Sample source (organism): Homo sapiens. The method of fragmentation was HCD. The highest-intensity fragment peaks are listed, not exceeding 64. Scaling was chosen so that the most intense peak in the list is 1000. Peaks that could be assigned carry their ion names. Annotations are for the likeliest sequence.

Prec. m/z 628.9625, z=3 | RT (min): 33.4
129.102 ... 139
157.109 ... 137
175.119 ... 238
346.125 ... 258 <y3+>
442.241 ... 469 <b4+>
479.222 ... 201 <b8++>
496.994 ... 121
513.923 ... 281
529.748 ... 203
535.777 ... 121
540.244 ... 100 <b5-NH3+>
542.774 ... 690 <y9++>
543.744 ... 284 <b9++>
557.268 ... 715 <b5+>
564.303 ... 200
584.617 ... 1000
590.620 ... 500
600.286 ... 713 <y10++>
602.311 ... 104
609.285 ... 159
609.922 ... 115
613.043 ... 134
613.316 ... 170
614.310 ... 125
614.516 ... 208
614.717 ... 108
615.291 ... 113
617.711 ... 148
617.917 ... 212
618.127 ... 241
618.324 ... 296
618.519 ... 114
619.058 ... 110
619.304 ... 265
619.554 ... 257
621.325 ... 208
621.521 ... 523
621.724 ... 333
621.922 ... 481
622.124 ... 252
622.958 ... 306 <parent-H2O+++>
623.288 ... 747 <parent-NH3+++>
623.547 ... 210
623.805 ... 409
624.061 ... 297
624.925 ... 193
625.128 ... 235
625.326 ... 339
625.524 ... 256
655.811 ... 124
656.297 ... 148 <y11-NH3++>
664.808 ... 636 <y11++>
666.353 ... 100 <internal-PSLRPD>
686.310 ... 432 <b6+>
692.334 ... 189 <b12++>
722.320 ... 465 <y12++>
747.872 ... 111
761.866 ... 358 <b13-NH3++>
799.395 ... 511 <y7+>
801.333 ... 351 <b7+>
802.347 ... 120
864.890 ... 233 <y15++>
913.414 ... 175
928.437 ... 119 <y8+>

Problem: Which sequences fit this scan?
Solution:
1. RLGDDEDREPSLRPDD: 0.99

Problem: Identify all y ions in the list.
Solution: y3, y7, y8, y9, y10, y11, y12 and y15.

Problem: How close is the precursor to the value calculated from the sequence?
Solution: m/z calculated: 628.9609. Resulting error: +2.5 ppm.

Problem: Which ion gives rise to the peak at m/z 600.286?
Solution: At m/z 600.286: y10++, corresponding to the last 10 residues (DREPSLRPDD), charge 2+.